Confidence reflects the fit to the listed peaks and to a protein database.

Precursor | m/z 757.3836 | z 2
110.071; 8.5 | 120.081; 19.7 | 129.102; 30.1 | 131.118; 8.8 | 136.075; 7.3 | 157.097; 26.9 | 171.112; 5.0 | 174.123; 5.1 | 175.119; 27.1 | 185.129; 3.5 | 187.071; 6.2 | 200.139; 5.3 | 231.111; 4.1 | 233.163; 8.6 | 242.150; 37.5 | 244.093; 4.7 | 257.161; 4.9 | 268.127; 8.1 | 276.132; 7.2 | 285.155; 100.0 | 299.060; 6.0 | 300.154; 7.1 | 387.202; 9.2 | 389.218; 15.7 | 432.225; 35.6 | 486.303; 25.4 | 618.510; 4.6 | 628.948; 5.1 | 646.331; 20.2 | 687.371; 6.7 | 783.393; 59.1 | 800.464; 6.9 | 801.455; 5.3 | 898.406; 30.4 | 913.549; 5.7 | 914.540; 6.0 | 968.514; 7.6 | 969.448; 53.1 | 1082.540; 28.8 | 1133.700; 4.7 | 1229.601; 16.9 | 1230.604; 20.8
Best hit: (carb)-LQFIADHC(cam)PTLR, 0.99
Mods: carbamylation on the N-terminus and carbamidomethylation on C8 | Molecular formula: C66H104N20O19S | Calculated mass: 1512.7507 Da | Share of listed intensity explained: 74% | Taxon: Homo sapiens | Observed mass: 1512.753 Da | Residues whose order the peaks leave open: A5-D6, P9-L11
Identified fragments: {"y1": 175.119, "y4": 486.303, "y5": 646.331, "y6": 783.393, "y8": 969.448, "y9": 1082.540, "y10": 1229.601, "b1": 157.097, "b2": 285.155, "b3": 432.225, "b2-NH3": 268.127, "a1": 129.102, "a2": 257.161, "int IA": 185.129, "int AD": 187.071, "int QF": 276.132, "int IAD": 300.154, "int QFI": 389.218, "imm. H": 110.071, "imm. F": 120.081, "y10 isotope": 1230.604}

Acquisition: The sample derives from Homo sapiens. Conditions of this sample: material: cultured cells; fraction: HILIC fraction 10. Proteins were cut into peptides with trypsin. The method of fragmentation was HCD.